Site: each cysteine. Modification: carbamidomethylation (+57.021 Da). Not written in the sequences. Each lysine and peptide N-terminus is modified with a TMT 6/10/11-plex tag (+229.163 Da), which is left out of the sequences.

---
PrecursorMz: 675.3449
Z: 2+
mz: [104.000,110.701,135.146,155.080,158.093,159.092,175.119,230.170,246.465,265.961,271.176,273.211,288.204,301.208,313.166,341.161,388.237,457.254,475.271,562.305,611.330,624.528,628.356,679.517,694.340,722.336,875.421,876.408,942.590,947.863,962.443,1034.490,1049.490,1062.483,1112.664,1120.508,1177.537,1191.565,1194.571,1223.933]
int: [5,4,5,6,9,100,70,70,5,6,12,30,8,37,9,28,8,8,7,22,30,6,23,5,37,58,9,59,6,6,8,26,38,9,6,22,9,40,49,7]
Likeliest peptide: ASSSCPGWLR (99%)
Modifications: only the fixed ones
Elemental formula: C55[13C]4H93N16[15N]O17S
Monoisotopic mass: 1348.6761 Da
Mass error: -0.6 ppm
Explained intensity: 79%
Bonds covered: 8 of 9
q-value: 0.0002
Protein: Serine/threonine-protein kinase Nek9 (NEK9, Q8TD19)
Residues: 804-813
Identified fragments:
immonium W: 159.092
cleaved tag: 230.170
y1: 175.119
b7: 876.408
b5: 722.336
y9: 1049.490
b1: 301.208
a5: 694.340
a1: 273.211
y5-NH3: 611.330
internal-PGW: 341.161
a8: 1034.490
y5: 628.356
b4: 562.305
y2-NH3: 271.176
y1-NH3: 158.093
b8: 1062.483
y7: 875.421
y8: 962.443
y2: 288.204
b2: 388.237
b3-H2O: 457.254
b3: 475.271
internal-PG: 155.080

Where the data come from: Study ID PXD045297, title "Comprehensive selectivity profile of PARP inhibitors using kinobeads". The analysed material came from Homo sapiens. Kinobeads competition pull-down with PARP inhibitors (olaparib, talazoparib, niraparib) in a lysate mix of human cell lines and placenta, in a 9-point dose-response with TMT quantification. The aim is to find kinase off-targets of each inhibitor. Sample details: material: lysate mix of HEK293, K-562, HepG2 cells and placenta; method: kinobeads pull-down, TMT labelled. Enzyme: trypsin.